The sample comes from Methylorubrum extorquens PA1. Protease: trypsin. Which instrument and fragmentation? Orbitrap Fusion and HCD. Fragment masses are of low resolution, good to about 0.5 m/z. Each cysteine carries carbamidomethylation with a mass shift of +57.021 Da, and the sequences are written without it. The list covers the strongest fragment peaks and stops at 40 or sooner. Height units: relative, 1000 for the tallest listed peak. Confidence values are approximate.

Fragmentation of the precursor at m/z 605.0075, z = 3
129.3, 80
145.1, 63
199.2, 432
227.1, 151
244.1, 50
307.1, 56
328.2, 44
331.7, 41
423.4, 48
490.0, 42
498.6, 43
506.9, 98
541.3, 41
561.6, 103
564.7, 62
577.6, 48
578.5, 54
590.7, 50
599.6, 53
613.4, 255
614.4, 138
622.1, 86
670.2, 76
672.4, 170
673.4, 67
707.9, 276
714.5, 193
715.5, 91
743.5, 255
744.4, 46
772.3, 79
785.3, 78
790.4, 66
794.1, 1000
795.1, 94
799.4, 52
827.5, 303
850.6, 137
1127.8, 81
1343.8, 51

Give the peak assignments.
m/z 199.2: a2
m/z 227.1: b2
m/z 328.2: b3
m/z 506.9: y9^2+
m/z 541.3: b11-H2O^2+
m/z 561.6: y16-H2O^3+
m/z 564.7: y10^2+
m/z 613.4: y5
m/z 622.1: y11^2+
m/z 672.4: y12^2+
m/z 707.9: y13^2+
m/z 714.5: y6
m/z 715.5: y6 M+1
m/z 743.5: y14^2+
m/z 794.1: y15^2+
m/z 827.5: y7
m/z 850.6: y16^2+
m/z 1127.8: y10
m/z 1343.8: y12

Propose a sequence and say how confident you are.
LLTAATDDGKLTPEIVR (0.99)

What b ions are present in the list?
b2 and b3.

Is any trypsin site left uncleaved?
1: after K10.

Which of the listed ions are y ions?
y5, y6, y7, y9, y10, y11, y12, y13, y14, y15 and y16.